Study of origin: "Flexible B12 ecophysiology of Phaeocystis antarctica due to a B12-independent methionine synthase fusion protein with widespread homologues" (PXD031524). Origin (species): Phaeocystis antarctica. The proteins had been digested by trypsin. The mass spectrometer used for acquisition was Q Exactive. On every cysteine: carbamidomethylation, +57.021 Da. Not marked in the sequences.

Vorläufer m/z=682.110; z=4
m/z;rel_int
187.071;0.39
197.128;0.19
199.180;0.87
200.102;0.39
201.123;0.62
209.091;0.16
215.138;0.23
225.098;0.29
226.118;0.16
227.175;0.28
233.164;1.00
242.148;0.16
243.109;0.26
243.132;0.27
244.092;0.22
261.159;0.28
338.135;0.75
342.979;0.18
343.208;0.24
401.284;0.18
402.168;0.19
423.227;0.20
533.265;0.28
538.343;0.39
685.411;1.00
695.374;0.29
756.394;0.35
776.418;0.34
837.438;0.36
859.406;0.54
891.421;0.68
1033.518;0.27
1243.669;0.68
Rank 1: GAASGEGLGNAFLSHISATDAIFHIIR (low, 60%) or another sequence or form (low, 40%)
Fragment matches:
ion	m/z
b3+	200.102
internal GNA	243.109
internal GEG	244.092
y4-NH3++	261.159
y5++	343.208
y3+	401.284
y4+	538.343
y5+	685.411
y11+	1243.669